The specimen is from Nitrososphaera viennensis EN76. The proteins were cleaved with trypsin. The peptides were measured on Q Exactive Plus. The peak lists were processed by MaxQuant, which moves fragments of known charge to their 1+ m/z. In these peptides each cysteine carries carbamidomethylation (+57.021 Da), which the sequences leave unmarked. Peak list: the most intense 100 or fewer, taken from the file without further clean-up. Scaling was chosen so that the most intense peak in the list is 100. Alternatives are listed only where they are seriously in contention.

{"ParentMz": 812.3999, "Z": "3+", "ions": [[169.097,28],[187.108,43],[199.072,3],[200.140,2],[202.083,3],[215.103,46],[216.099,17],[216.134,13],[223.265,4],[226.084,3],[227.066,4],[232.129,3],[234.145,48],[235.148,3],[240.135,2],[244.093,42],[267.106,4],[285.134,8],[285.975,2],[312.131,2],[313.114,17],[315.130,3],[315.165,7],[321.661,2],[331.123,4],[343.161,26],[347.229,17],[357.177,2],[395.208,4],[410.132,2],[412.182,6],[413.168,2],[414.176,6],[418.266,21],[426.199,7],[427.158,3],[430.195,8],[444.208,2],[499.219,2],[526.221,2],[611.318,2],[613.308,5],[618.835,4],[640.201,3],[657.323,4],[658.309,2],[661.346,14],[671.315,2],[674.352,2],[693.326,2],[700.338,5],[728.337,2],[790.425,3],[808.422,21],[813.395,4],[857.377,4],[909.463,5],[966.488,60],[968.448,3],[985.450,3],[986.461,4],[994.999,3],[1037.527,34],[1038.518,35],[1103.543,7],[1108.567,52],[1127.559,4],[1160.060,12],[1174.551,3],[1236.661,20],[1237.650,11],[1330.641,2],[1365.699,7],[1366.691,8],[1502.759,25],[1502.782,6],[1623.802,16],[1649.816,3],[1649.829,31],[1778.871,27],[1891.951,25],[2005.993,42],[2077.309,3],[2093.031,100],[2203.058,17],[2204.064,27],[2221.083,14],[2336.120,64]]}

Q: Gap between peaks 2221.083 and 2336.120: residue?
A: Between the peaks lies a gap of 115.037, matching aspartate (D), for which the residue mass is 115.027.

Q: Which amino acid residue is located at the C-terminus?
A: K, lysine.

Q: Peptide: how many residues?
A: 22 residues in total.

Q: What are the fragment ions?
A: y2 (234.145), y3 (347.229), y4 (418.266), y6 (661.346), y7 (808.422), y8 (909.463), y9 (966.488), y10 (1037.527), y11 (1108.567), y12 (1236.661), y12^2 (618.835), y13 (1365.699), y14 (1502.759), y15 (1649.829), y16 (1778.871), y17 (1891.951), y18 (2005.993), y19 (2093.031), y20 (2221.083), y21 (2336.120), b2 (215.103), b3 (343.161), b4 (430.195), b6 (657.323), y2-H2O (216.134), y13-H2O^2 (674.352), y18-NH3^2 (994.999), y20-H2O (2203.058), y20-NH3 (2204.064), y21-NH3^2 (1160.060), b4-H2O (412.182), b4-NH3 (413.168), b5-H2O (526.221), a2 (187.108), a3 (315.165), int KA (200.140), int SN (202.083), int QS (216.099), int DQ (244.093), int FH (285.134), int DQS-H2O (313.114), int NEA (315.130), int DQS (331.123), int NLE (357.177), int EFH (414.176), int SNLE (444.208), y2 13C (235.148), y13 13C (1366.691)

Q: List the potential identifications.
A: VDQSNLEFHEKAAGTFNEALSK
Match probability: 0.99

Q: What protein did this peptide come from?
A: Putative 4Fe-4S ferredoxin iron-sulfur binding domain protein (NVIE_023810, A0A060HU55), residues 148 to 169.

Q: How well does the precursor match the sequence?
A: Theory gives m/z 812.3994; the error is then +0.6 ppm.

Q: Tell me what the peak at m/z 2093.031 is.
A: The ion y19 accounts for m/z 2093.031: the last 19 residues (SNLEFHEKAAGTFNEALSK), charge 1+.

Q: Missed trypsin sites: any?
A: 1, C-terminal to K11.